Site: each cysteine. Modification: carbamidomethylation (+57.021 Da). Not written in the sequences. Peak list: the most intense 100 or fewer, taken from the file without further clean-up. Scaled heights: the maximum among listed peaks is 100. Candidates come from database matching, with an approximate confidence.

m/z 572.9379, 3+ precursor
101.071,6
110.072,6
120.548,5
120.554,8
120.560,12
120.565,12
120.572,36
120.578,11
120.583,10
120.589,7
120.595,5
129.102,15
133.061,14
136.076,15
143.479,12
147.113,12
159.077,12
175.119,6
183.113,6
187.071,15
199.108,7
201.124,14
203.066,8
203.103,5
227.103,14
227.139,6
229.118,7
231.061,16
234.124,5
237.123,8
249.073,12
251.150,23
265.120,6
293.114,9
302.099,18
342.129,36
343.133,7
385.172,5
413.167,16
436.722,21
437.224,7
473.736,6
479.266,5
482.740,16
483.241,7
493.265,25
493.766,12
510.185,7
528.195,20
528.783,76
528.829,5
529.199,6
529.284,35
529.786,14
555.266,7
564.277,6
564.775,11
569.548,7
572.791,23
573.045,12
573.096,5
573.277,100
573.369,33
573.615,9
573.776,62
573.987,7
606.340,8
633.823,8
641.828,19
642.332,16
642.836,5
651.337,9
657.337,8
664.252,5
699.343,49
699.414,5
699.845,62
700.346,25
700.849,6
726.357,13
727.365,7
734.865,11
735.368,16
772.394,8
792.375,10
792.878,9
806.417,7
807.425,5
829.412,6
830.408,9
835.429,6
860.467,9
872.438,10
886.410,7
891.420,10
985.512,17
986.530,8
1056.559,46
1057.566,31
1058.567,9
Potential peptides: {"LHQNLHELAPEDADD": "90%"}
Molecular formula: C72H109N21O28
Calculated mass: 1715.7751 Da
From protein: Zinc finger protein sdc-3 (sdc-3, P34706)
Protein positions: 2104-2118
Taxon: Caenorhabditis elegans
Peptide ends: one end was not made by the enzyme
Order taken from the database: L1-H2, Q3-L5, H6-E7, P10-E11
Fragment assignments:
528.783	b9 2+
699.845	b12 2+ isotope
699.343	b12 2+
1056.559	b9
342.129	internal-PED
529.284	b9 2+ isotope
1057.566	b9 isotope
700.346	b12 2+ 2nd isotope
493.265	b8 2+
251.150	b2
436.722	b7 2+
528.195	internal-PEDAD
641.828	b11 2+
302.099	y3-H2O
985.512	b8
642.332	b11 2+ isotope
413.167	internal-APED
231.061	y2-H2O
735.368	b13 2+ isotope
529.786	b9 2+ 2nd isotope
493.766	b8 2+ isotope
249.073	y2
734.865	b13 2+
872.438	b7
792.375	b14 2+
792.878	b14 2+ isotope
1058.567	b9 2nd isotope
606.340	b5
437.224	b7 2+ isotope
343.133	internal-PED isotope
700.849	b12 2+ 3rd isotope
110.072	immonium H
101.071	immonium Q
529.199	internal-PEDAD isotope
642.836	b11 2+ 2nd isotope

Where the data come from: The sample comes from Caenorhabditis elegans. Experimental condition: treatment: BS3 cross-linking; dose: 0.5 mM BS3; extract: in-gel trypsin digest of cross-linked bands. Digested with trypsin. Analysis was carried out on Orbitrap Ascend.